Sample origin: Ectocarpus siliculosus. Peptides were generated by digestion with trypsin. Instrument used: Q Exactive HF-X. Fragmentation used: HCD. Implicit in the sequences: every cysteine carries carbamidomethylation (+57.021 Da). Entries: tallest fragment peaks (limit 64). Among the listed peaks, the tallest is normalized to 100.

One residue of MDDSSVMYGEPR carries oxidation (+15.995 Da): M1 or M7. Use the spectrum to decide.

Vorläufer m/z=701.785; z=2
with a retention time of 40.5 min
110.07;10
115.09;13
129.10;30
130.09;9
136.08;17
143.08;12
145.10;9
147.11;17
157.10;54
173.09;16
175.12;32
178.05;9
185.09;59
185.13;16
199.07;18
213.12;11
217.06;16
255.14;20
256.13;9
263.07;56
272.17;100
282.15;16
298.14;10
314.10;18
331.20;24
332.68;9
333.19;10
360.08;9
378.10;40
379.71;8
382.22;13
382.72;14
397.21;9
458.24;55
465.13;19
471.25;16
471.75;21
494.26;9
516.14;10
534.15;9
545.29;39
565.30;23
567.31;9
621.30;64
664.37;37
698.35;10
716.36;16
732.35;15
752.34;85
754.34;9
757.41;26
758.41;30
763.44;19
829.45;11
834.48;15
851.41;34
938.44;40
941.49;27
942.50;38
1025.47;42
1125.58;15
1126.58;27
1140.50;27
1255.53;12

The residue carrying it is M1: M(ox)DDSSVMYGEPR. The observation of b2 at 263.07, y6 at 752.34 and y9 at 1025.47 is consistent with M1 and inconsistent with M7.

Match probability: 0.99
Ion assignments: 136.08 [imm Y], 175.12 [y1], 199.07 [b2-CH4SO], 255.14 [y2-NH3], 263.07 [b2], 272.17 [y2], 314.10 [b3-CH4SO], 360.08 [b3-H2O], 378.10 [b3], 458.24 [y4], 465.13 [b4], 534.15 [b5-H2O], 621.30 [y5], 752.34 [y6], 851.41 [y7], 938.44 [y8], 1025.47 [y9], 1140.50 [y10], 1255.53 [y11]